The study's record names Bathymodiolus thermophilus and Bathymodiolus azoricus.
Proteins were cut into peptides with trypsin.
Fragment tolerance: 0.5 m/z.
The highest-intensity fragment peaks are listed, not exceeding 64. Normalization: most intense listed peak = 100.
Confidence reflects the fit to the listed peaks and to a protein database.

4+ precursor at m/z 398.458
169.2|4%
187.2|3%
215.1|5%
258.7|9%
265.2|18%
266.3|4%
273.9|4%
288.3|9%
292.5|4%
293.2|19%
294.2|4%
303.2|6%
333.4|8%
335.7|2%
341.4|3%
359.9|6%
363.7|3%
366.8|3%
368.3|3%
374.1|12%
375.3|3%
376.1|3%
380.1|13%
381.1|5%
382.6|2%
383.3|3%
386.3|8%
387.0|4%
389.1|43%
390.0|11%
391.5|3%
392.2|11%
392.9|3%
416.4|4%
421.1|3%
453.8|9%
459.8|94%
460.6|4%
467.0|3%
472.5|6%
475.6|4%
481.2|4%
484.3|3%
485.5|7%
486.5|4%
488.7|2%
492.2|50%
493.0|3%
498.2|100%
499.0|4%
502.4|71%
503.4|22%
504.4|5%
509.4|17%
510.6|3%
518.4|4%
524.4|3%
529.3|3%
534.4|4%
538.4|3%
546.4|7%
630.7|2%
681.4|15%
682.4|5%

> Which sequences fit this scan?
VDSSNKELSDNVRK (confidence 98%)

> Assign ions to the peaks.
b2 at 215.1, y4++ at 258.7, y2 at 303.2, b4 at 389.1, b4 isotope at 390.0, y12+++ at 459.8, y13+++ or y4-H2O at 498.2

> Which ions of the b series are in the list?
b2 and b4.

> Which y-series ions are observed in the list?
y2, y4 and y12.